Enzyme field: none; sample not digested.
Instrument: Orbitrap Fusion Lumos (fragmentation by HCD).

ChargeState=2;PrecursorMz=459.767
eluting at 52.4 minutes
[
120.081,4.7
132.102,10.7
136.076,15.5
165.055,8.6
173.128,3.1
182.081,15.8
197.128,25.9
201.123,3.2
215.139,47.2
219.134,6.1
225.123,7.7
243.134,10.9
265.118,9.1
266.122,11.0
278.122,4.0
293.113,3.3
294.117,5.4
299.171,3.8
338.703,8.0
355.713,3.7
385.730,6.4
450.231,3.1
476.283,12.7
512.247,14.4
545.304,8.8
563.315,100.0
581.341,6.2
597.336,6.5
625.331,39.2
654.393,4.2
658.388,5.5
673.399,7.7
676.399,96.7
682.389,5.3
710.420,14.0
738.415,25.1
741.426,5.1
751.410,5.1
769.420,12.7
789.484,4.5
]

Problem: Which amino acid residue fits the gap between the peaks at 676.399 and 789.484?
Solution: The match is leucine or isoleucine (L/I): gap 113.085, residue mass 113.084.

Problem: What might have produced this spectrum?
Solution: ELLSRTSL
Certainty: 99%
Other candidates: n/a

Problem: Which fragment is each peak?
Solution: y1 = 132.102; y2 = 219.134; y4 = 476.283; y5 = 563.315; y6 = 676.399; y6(2+) = 338.703; y7 = 789.484; b2 = 243.134; y2-H2O = 201.123; y5-H2O = 545.304; y6-H2O = 658.388; b2-H2O = 225.123; b5-H2O = 581.341; b6-H2O = 682.389; b7-H2O = 769.420; a2 = 215.139

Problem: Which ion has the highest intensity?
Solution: That peak, m/z 563.315, is y5: the last 5 residues (SRTSL), charge 1+.

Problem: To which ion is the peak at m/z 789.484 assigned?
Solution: The signal at m/z 789.484 corresponds to y7, namely the last 7 residues (LLSRTSL), charge 1+.

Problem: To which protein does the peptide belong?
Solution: Liprin-beta-1 (PPFIBP1, Q86W92), residues 158 to 165 (other genes whose proteins hold it: 1).